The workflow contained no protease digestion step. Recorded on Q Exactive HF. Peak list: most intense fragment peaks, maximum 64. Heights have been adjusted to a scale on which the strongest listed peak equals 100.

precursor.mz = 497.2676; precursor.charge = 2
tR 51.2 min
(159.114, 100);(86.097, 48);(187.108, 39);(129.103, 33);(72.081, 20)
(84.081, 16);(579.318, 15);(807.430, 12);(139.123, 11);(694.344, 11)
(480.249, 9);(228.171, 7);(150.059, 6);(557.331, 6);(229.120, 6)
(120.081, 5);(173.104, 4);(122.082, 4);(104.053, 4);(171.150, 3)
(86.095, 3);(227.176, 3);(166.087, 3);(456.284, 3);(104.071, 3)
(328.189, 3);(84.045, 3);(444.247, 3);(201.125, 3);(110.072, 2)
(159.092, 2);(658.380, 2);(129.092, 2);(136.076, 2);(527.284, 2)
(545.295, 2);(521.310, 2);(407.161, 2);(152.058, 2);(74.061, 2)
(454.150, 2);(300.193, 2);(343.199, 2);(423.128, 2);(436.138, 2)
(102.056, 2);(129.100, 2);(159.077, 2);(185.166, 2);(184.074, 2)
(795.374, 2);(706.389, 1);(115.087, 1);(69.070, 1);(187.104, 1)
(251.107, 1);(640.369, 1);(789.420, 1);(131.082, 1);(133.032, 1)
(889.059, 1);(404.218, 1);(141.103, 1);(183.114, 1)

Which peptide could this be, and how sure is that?
SVIDVKTTM - 0.99

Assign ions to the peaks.
150.059 is y1; 251.107 is y2; 480.249 is y4; 579.318 is y5; 694.344 is y6; 807.430 is y7; 404.218 is y7²⁺; 187.108 is b2; 300.193 is b3; 789.420 is y7-H2O; 159.114 is a2; 201.125 is internal ID-CO; 228.171 is internal VK; 229.120 is internal ID; 328.189 is internal VID; 343.199 is internal DVK; 444.247 is internal DVKT; 456.284 is internal IDVK; 72.081 is immonium V; 74.061 is immonium T; 84.081 is immonium K-NH3; 86.097 is immonium L/I; 104.053 is immonium M